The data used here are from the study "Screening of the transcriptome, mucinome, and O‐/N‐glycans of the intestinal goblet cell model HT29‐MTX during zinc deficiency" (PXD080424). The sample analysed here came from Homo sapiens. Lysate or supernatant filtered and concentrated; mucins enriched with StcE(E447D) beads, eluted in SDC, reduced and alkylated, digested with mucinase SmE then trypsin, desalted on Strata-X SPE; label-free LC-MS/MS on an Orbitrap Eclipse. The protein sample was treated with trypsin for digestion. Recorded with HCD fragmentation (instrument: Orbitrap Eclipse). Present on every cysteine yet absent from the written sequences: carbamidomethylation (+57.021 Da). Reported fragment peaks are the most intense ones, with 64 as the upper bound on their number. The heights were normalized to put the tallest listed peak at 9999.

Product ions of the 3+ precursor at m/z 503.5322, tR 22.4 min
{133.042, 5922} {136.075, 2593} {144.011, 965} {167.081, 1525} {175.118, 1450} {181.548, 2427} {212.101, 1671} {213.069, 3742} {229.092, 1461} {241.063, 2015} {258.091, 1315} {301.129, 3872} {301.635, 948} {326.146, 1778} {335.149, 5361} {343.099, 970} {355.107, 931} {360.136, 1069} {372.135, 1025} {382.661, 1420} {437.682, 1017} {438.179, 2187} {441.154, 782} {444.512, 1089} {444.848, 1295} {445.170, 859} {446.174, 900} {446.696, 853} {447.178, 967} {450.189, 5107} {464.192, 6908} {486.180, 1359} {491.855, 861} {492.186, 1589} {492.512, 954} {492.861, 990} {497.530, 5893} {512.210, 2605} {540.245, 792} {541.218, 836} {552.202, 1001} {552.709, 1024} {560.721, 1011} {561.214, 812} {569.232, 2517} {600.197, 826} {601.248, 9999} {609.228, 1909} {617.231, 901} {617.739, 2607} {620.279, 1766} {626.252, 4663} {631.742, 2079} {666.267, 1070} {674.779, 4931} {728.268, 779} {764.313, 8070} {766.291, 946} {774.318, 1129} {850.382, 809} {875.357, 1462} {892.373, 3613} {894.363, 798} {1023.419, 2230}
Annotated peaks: 175.12 = y1; 335.15 = y2; 464.19 = y3; 601.25 = y4; 301.13 = y4 2+; 764.31 = y5; 382.66 = y5 2+; 892.37 = y6; 1023.42 = y7; 512.21 = y7 2+; 569.23 = y8 2+; 626.25 = y9 2+; 674.78 = y10 2+; 450.19 = y10 3+; 258.09 = b2; 372.14 = b3; 486.18 = b4; 437.68 = y6-H2O 2+; 438.18 = y6-NH3 2+; 560.72 = y8-NH3 2+; 617.74 = y9-NH3 2+; 666.27 = y10-NH3 2+; 355.11 = b3-NH3; 600.20 = b5-NH3; 133.04 = a1; 497.53 = precursor-H2O 3+; 212.10 = int(PN); 229.09 = int(NN); 326.15 = int(PNN); 360.14 = int(NNM); 136.08 = immonium Y
Possible peptides:
* CPNNMQYHECR 0.99
Molecular formula: C59H89N21O20S3
Monoisotopic mass: 1507.5755 Da
Error: -0.5 ppm
Measured neutral mass: 1507.575 Da
Residues whose order the peaks leave open: none